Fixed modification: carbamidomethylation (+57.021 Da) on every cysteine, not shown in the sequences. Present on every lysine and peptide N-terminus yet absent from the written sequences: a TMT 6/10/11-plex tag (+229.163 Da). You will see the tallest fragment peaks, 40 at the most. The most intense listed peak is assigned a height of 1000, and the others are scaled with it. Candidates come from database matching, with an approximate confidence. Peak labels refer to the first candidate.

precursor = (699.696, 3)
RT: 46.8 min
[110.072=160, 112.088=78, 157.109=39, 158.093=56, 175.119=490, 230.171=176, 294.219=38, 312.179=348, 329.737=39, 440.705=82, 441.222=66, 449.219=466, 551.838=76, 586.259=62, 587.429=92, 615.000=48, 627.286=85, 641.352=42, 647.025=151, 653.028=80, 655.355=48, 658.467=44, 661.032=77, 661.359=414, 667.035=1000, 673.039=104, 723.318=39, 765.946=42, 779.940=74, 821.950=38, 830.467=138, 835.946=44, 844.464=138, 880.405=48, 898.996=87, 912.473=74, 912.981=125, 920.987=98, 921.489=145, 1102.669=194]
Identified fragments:
ion	m/z
immonium H	110.072
immonium R-NH3	112.088
y1-H2O	157.109
y1-NH3	158.093
y1	175.119
tag ion	230.171
b1^2	294.219
y2	312.179
b2^2	329.737
y7-NH3^2	440.705
y3	441.222
y7^2	449.219
b6-H3PO4^2	551.838
b1	587.429
y5	627.286
b2	658.467
parent-H3PO4^3	667.035
b10-H3PO4^2	779.940
b11-H3PO4^2	844.464
y7-NH3	880.405
b6-H3PO4	1102.669
First choice: KALS(ph)FDNRGEEHR
Conf.: 99%
Modified residues: phosphorylation on S4
Formula: C81[13C]8H144N25[15N]2O29P
Theoretical neutral mass: 2096.0570 Da
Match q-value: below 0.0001
From protein: Protein kinase C epsilon type (Prkce, P16054)
Position in protein: 365-377
Species: Mus musculus
Neutral mass: 2096.066 Da
Stretches of unproven order: L3-D6, N7-R8, G9-E10

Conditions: Species of origin: Mus musculus. Proteins were cut into peptides with trypsin. The technique used to fragment the peptides was HCD.